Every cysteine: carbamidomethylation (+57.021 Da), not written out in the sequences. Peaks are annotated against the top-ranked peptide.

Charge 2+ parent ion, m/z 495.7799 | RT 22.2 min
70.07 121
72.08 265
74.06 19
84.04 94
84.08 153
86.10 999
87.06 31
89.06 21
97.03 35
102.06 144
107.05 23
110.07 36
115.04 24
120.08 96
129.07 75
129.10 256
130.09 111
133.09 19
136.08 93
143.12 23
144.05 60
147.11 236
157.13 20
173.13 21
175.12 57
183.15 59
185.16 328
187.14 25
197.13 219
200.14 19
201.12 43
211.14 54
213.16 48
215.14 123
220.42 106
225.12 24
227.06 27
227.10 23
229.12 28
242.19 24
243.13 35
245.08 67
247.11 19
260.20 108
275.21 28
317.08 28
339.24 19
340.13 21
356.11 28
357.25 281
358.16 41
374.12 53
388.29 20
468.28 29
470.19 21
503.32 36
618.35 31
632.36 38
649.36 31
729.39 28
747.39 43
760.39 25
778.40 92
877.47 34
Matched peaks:
- 147.11: y1 +K
- 260.20: y2 +L
- 357.25: y3 +P
- 649.36: y5 +YE
- 778.40: y6 +E
- 877.47: y7 +V
- 213.16: b2 +LV
- 129.10: y1-H2O
- 130.09: y1-NH3
- 242.19: y2-H2O
- 339.24: y3-H2O
- 468.28: y4-H2O
- 760.39: y6-H2O
- 185.16: a2
- 183.15: int PL-CO
- 201.12: int VE-CO
- 211.14: int PL
- 227.10: int EP
- 229.12: int VE
- 70.07: imm. P
- 72.08: imm. V
- 84.04: imm. E-H2O
- 84.08: imm. K-NH3
- 86.10: imm. L/I
- 102.06: imm. E
- 136.08: imm. Y
Candidate: LVEYEPLK
Conf.: almost certain
Modified residues: none
Cleavages seen: 6 of 7
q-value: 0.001
Precursor neutral mass: 989.545 Da

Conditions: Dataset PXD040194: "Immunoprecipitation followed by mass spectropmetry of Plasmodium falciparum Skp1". Organism(s): Plasmodium falciparum 3D7. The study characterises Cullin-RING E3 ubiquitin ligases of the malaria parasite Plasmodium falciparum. Proteins were digested with trypsin. The instrument was Q Exactive HF, and the fragmentation method was HCD.